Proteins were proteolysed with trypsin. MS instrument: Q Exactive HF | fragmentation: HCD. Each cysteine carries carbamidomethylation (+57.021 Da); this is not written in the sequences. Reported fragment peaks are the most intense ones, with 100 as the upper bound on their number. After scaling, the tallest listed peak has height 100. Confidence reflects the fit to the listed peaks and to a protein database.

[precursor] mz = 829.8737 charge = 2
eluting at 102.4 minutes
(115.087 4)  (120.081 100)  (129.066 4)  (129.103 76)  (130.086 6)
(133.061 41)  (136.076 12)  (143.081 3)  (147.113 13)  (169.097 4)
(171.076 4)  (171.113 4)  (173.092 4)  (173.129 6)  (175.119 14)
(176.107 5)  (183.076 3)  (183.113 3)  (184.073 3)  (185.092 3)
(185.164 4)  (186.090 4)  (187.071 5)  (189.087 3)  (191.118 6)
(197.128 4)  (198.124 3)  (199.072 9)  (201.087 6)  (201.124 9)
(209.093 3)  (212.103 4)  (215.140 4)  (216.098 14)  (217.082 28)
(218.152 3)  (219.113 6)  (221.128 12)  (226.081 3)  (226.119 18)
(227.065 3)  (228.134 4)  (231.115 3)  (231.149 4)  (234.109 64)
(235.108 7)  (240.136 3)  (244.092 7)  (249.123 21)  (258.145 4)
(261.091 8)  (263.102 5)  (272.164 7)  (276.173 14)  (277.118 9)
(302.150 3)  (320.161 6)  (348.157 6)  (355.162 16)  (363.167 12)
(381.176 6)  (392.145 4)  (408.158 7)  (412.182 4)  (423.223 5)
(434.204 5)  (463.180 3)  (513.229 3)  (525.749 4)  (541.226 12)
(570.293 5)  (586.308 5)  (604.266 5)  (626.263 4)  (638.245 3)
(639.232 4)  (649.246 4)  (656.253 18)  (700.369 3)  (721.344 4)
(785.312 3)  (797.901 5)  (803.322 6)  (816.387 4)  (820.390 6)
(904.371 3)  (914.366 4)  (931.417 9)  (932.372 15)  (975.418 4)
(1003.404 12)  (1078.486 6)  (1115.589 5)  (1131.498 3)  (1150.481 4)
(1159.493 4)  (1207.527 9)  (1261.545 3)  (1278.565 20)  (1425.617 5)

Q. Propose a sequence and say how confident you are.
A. FKPQEGEDFEAFTN, probability 99%

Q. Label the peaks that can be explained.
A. 120.081 -> immonium F, 133.061 -> y1, 216.098 -> y2-18, 217.082 -> y2-17, 234.109 -> y2, 276.173 -> b2, 302.150 -> internal AFT-18, 320.161 -> internal AFT, 348.157 -> internal FEA, 355.162 -> internal PQE, 363.167 -> y3-18, 381.176 -> y3, 392.145 -> internal EDF, 412.182 -> internal PQEG, 434.204 -> y4-18, 463.180 -> internal DFEA, 541.226 -> internal PQEGE, 604.266 -> b10^2, 656.253 -> internal PQEGED, 816.387 -> b7, 931.417 -> b8, 1078.486 -> b9, 1207.527 -> b10, 1261.545 -> b11-17, 1278.565 -> b11

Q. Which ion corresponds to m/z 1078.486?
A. Ion: b9. m/z: 1078.486. Corresponds to the first 9 residues (FKPQEGEDF), charge 1+.

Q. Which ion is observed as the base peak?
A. m/z 120.081 represents immonium F, namely the immonium ion of phenylalanine.